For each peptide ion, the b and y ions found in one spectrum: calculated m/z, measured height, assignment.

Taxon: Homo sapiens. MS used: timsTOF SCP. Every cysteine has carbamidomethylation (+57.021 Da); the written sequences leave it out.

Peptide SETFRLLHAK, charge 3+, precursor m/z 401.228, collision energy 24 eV
218.150 [402] y2
355.209 [177] y3
442.777 [224] y7^2
468.293 [327] y4
492.767 [299] b8^2
493.301 [1000] y8^2
557.822 [638] y9^2
581.377 [189] y5
734.383 [283] b6
737.478 [126] y6

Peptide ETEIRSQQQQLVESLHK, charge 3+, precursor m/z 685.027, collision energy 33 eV
484.288 [511] y4
550.770 [639] b9^2
613.330 [790] y5
614.799 [1000] b10^2
712.399 [556] y6
790.929 [722] y13^2
825.483 [451] y7
844.416 [406] b7
911.992 [805] y15^2
953.541 [556] y8
972.474 [428] b8
1081.600 [542] y9
1100.533 [286] b9

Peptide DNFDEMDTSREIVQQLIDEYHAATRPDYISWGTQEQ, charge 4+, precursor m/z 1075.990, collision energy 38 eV
276.119 [566] y2
404.178 [690] y3
505.225 [481] y4
562.247 [806] y5
621.215 [915] b5
727.299 [690] b12^2
748.326 [574] y6
835.358 [527] y7
840.862 [271] b14^2
1017.975 [667] b17^2
1075.489 [1000] b18^2

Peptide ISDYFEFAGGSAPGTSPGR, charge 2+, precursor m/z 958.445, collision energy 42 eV
316.150 [1000] b3
329.193 [836] y3
416.225 [942] y4
479.214 [510] b4
574.294 [529] y6
626.282 [760] b5
671.347 [798] y7
742.384 [423] y8
886.438 [789] y10
902.393 [558] b7
943.459 [846] y11
973.430 [750] b8
1014.496 [856] y12
1161.565 [711] y13
1174.505 [461] b11
1245.542 [519] b12

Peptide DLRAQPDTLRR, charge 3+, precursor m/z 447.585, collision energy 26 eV
229.118 [400] b2
273.180 [413] y4^2
379.219 [436] y6^2
443.249 [440] y7^2
478.767 [1000] y8^2
545.352 [311] y4
584.315 [324] b5
757.432 [378] y6
796.395 [249] b7

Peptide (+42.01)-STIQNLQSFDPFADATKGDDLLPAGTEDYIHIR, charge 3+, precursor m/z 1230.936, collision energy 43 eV
344.182 [565] b3
425.262 [739] y3
472.240 [471] b4
586.283 [616] b5
636.323 [913] y11^2
699.367 [312] b6
827.426 [290] b7
892.944 [522] y16^2
1154.042 [1000] b21^2
1258.127 [891] y23^2
1315.640 [703] y24^2

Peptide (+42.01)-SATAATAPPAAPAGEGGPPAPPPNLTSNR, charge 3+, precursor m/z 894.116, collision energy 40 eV
373.172 [1000] b4
444.209 [1000] b5
498.267 [863] y9^2
545.257 [518] b6
616.294 [482] b7
630.838 [647] y12^2
995.527 [367] y9
1033.027 [230] y22^2
1049.526 [65] b12

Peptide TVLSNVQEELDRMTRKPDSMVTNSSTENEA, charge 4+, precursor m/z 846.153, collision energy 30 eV
333.140 [1000] y3
401.239 [914] b4
462.183 [796] y4
737.295 [764] y7
851.338 [548] y8

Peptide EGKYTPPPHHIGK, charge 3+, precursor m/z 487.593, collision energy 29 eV
315.166 [829] b3
393.224 [1000] y7^2
441.751 [807] y8^2
454.277 [771] y4
478.230 [371] b4
492.275 [179] y9^2
579.277 [322] b5
591.336 [686] y5
676.330 [421] b6
688.389 [693] y6
785.442 [657] y7

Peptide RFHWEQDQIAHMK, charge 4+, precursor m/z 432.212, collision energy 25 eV
278.153 [351] y2
304.177 [344] b2
314.161 [496] b4^2
378.682 [1000] b5^2
415.212 [183] y3
441.236 [550] b3
442.712 [366] b6^2
486.249 [634] y4
500.225 [939] b7^2
550.264 [500] y9^2
564.255 [740] b8^2
599.333 [286] y5
627.315 [260] b4
727.392 [248] y6
756.358 [359] b5
842.419 [233] y7
884.416 [290] b6
999.443 [328] b7
1127.502 [279] b8

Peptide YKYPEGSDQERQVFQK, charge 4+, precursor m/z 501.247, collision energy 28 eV
275.171 [682] y2
292.166 [672] b2
403.238 [593] y6^2
422.240 [407] y3
455.229 [788] b3
467.759 [682] y7^2
521.308 [682] y4
531.788 [929] y8^2
552.282 [832] b4
589.302 [841] y9^2
632.818 [1000] y10^2
661.328 [903] y11^2
681.324 [80] b5
725.850 [903] y12^2
738.346 [345] b6
774.376 [867] y13^2
805.468 [558] y6
825.378 [319] b7
855.908 [699] y14^2
934.510 [442] y7

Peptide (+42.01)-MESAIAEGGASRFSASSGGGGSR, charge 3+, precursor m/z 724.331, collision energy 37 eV
303.101 [340] b2
390.133 [550] b3
461.170 [534] b4
490.237 [393] y6
563.273 [586] y12^2
574.254 [791] b5
577.269 [262] y7
606.789 [796] y13^2
642.308 [424] y14^2
645.291 [136] b6
664.301 [241] y8
670.819 [487] y15^2
699.329 [623] y16^2
735.338 [497] y9
763.851 [644] y17^2
774.334 [356] b7
799.369 [1000] y18^2
822.370 [387] y10
855.911 [942] y19^2
891.430 [361] y20^2
934.946 [571] y21^2
969.438 [309] y11
999.467 [628] y22^2

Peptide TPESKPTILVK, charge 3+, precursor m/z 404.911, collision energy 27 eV
246.181 [1000] y2
328.150 [739] b3
359.265 [282] y3
399.776 [563] y7^2
443.292 [747] y8^2
472.349 [430] y4
507.813 [718] y9^2
543.277 [366] b5
556.340 [979] y10^2
573.397 [507] y5
640.330 [162] b6
670.450 [444] y6
741.378 [218] b7
885.577 [591] y8
1014.619 [141] y9